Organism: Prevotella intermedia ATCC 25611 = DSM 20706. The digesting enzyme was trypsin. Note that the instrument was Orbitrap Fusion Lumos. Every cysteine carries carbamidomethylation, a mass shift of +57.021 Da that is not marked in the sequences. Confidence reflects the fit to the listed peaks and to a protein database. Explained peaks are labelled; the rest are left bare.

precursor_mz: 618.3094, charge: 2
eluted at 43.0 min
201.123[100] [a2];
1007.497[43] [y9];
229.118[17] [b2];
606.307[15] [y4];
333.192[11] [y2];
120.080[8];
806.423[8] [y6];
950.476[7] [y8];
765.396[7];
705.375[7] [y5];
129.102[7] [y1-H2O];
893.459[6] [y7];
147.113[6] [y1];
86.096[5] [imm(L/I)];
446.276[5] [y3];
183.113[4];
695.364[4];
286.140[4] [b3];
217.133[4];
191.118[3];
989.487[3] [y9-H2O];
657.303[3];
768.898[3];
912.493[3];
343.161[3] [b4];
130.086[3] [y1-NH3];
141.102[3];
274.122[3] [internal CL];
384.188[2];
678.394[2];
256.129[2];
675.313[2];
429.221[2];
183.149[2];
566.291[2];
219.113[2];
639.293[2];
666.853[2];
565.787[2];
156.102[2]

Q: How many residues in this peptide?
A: It has 11 residues.

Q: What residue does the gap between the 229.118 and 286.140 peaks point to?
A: gap=57.022; residue=glycine (G); residue mass=57.021

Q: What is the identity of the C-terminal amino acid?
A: K, lysine.

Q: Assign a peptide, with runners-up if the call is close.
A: DLGGSTVCLWK (99%)

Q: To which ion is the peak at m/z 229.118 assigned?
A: That's b2 at m/z 229.118, in other words the first 2 residues (DL), charge 1+.

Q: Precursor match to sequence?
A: Error in ppm: +2.1 (calculated m/z 618.3081).

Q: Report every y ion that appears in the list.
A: y1, y2, y3, y4, y5, y6, y7, y8 and y9.

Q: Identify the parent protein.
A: Phosphoglucomutase (PIOMA14_II_0795, A0A0S3UPC1), residues 526 to 536 (other genes whose proteins hold it: 9).